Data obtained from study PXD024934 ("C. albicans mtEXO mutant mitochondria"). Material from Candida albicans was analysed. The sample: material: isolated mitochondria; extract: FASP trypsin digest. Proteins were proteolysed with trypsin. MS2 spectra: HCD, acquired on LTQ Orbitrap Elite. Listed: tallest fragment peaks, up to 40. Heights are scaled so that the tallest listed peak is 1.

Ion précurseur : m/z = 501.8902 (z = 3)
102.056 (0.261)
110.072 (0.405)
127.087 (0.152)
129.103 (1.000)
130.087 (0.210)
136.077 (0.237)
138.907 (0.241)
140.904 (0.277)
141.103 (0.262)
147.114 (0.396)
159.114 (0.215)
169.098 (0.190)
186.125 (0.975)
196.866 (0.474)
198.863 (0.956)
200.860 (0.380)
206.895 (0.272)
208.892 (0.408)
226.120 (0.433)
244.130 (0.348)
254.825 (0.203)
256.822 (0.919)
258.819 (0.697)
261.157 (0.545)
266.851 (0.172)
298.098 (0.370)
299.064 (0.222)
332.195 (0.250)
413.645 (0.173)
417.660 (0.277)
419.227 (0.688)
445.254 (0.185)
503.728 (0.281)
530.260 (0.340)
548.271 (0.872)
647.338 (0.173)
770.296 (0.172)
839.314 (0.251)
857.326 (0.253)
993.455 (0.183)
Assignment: NVC[+57.0215]HGSDSVESANK
Confidence in the match: 99%
Other candidates: n/a
Mods: carbamidomethylation on C3; Elemental formula: C58H94N20O25S; Calculated monoisotopic mass: 1502.6420 Da; Precursor error: +4.5 ppm
Fragment ions:
imm E	102.056
imm H	110.072
y1-18	129.103
y1-17	130.087
y1	147.114
a2	186.125
y2-17	244.130
y2	261.157
y3	332.195
y4	419.227
y5-18	530.260
y5	548.271
y6	647.338
b7	770.296
b8-18	839.314
b8	857.326
y10	993.455